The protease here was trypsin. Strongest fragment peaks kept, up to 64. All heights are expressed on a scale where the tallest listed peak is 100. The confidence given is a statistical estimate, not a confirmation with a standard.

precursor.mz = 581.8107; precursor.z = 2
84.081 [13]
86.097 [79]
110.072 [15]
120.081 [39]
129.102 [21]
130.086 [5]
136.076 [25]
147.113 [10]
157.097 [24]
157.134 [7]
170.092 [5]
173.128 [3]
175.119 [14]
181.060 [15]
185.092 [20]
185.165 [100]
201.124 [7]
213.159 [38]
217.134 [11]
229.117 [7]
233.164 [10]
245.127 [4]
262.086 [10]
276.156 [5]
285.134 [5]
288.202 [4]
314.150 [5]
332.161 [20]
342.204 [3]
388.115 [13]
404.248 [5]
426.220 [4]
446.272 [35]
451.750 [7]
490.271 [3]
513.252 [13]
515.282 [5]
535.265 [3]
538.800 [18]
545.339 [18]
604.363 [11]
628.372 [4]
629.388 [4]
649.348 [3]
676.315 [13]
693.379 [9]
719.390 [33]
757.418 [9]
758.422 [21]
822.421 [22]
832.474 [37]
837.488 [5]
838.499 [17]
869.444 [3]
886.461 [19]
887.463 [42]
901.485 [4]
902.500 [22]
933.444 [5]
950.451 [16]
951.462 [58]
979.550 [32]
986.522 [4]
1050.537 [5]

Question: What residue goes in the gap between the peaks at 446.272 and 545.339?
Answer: Observed difference: 99.067. Matching residue: valine (V). Residue mass: 99.068.

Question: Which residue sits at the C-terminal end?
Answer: Residue: arginine (R).

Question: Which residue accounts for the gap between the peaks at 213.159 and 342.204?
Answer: It works out to 129.045, which fits glutamate (E) (residue mass 129.043).

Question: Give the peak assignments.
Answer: 175.119 (y1); 288.202 (y2); 446.272 (y4); 545.339 (y5); 950.451 (y8); 213.159 (b2); 342.204 (b3); 757.418 (y7-CH4SO); 886.461 (y8-CH4SO); 185.165 (a2); 86.097 (imm(L/I))

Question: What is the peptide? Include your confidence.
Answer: LVEEM(ox)VGTIR
Confidence: confident
Next best: nothing close
Looks chimeric with: SPFLDSLKEK [z=2] - 147.113 (y1); 185.092 (b2); 276.156 (y2); 332.161 (b3); 404.248 (y3); 604.363 (y5); 719.390 (y6); 832.474 (y7); 979.550 (y8)